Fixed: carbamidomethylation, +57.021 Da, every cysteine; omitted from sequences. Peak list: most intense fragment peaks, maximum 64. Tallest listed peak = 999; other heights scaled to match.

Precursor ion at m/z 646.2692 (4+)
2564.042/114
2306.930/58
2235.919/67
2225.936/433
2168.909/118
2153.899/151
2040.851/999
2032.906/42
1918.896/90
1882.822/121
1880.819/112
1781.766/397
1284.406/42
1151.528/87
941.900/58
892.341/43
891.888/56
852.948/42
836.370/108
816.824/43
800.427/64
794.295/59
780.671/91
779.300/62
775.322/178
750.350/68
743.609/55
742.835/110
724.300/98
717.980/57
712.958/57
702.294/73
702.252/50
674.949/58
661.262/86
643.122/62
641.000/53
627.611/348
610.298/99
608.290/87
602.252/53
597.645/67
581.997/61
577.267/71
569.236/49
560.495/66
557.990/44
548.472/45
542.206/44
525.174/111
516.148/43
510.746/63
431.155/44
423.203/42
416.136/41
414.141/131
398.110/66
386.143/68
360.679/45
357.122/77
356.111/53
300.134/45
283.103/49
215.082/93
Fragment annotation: 360.679 = y5^2 | 510.746 = y8^2 | 1151.528 = y9 | 742.835 = y12^2 | 1781.766 = y14 | 1880.819 = y15 | 627.611 = y15^3 | 2040.851 = y16 | 2168.909 = y17 | 2225.936 = y18 | 357.122 = b3 | 414.141 = b4 | 542.206 = b5 | 525.174 = b5-17 | 283.103 = internal-N(-17.03)GQ
Rank 1: CVN(-17.03)GQCVCHEGFMGKDCKEQR 35%

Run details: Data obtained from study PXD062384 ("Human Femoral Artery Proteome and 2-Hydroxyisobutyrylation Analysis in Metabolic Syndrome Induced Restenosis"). Material from Homo sapiens was analysed. The protease used was trypsin. Acquired on timsTOF Pro. These are deconvoluted peaks, so an ion of higher charge, the precursor included, can appear at its 1+ m/z.